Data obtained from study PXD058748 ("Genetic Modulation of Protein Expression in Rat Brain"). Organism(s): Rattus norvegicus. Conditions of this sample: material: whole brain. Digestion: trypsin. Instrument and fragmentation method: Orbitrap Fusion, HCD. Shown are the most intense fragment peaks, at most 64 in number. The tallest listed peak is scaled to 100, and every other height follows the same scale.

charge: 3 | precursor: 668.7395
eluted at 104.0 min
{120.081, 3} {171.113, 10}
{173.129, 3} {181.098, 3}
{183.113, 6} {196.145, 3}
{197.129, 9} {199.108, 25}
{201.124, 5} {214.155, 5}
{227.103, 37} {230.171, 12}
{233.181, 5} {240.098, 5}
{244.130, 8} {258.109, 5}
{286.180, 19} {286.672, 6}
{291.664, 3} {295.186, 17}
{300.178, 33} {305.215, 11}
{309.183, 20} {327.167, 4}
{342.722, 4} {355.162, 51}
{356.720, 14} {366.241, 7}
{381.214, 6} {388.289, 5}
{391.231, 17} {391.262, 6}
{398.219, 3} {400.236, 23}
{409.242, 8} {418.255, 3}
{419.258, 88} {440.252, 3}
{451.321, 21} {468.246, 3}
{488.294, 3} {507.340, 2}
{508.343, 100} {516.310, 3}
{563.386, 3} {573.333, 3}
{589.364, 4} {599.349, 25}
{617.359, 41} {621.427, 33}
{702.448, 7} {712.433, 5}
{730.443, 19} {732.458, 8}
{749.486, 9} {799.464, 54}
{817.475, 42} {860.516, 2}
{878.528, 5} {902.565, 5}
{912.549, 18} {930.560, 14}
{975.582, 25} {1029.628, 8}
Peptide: [TMTpro]-NPTISLVPEQIGK[TMTpro] - confident
Modifications: a TMTpro tag on the N-terminus and a TMTpro tag on K13
Theoretical neutral mass: 2003.1912 Da
Share of listed intensity explained: 75%
Bond coverage: 12 of 12
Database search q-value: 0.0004
Source protein: TOM1-like protein 1 (Tom1l1, F1LM81)
Species: Rattus norvegicus
Order not fixed by the main ion series: none
Peak labels:
508.34 → y2
419.26 → b1
799.46 → b5-H2O
355.16 → internal PEQ
817.48 → b5
617.36 → b3
227.10 → internal PE
621.43 → y3
199.11 → internal PT
599.35 → b3-H2O
975.58 → y6
451.32 → y1
730.44 → b4
912.55 → b6-H2O
930.56 → b6
305.22 → cleaved tag
171.11 → internal IG
749.49 → y4
197.13 → internal VP
732.46 → y4-NH3
1029.63 → b7
702.45 → a4
183.11 → internal IS-H2O
391.26 → a1
201.12 → internal IS
258.11 → internal EQ
878.53 → y5
240.10 → internal EQ-H2O
902.57 → a6
712.43 → b4-H2O
589.36 → a3
468.25 → internal PEQI
181.10 → internal PT-H2O
173.13 → internal IS-CO
516.31 → b2
488.29 → y6 2+
860.52 → y5-H2O